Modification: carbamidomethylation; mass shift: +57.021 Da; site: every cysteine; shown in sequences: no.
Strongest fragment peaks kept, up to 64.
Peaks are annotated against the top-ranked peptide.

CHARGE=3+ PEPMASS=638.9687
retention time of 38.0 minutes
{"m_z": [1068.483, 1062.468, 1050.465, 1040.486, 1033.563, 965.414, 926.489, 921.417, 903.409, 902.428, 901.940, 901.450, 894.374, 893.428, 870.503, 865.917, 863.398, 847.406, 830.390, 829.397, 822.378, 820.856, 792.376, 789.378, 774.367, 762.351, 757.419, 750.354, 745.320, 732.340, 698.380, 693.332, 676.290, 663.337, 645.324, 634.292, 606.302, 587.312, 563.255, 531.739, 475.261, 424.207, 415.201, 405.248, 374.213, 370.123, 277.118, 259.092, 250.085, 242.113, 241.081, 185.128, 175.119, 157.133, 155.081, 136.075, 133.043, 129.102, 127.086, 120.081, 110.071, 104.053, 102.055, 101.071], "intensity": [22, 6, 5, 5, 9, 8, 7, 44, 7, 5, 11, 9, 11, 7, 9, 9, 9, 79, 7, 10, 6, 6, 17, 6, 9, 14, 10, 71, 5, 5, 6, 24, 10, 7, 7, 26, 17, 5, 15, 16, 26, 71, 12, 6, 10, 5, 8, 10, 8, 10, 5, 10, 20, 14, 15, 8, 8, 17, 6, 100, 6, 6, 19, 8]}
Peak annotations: 175.119 -> y1 +R, 374.213 -> y3 +AQ, 475.261 -> y4 +T, 606.302 -> y5 +M, 693.332 -> y6 +S, 750.354 -> y7 +G, 847.406 -> y8 +P, 424.207 -> y8²⁺, 405.248 -> b3 +KYI, 663.337 -> b5 +EE, 792.376 -> b6 +E, 921.417 -> b7 +E, 1068.483 -> b8 +F, 732.340 -> y7-H2O, 829.397 -> y8-H2O, 415.201 -> y8-H2O²⁺, 645.324 -> b5-H2O, 774.367 -> b6-H2O, 903.409 -> b7-H2O, 1050.465 -> b8-H2O, 893.428 -> a7, 1040.486 -> a8, 127.086 -> internal-PG-CO, 155.081 -> internal-PG, 241.081 -> internal-EE-H2O, 242.113 -> internal-PGS, 259.092 -> internal-EE, 277.118 -> internal-EF, 101.071 -> Imm-Q, 102.055 -> Imm-E, 104.053 -> Imm-M, 120.081 -> Imm-F, 136.075 -> Imm-Y
Suggested sequence: KYIEEEEFPGSMTAQR
Conf.: 99%
Calculated monoisotopic mass: 1913.8829 Da
Error: +0.7 ppm
Share of listed intensity explained: 70%
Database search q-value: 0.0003
Observed mass: 1913.884 Da
Order not fixed by the main ion series: K1-I3, A14-Q15

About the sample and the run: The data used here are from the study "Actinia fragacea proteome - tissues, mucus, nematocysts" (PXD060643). This one is from Actinia fragacea. The digestion used trypsin. Recorded on Q Exactive HF.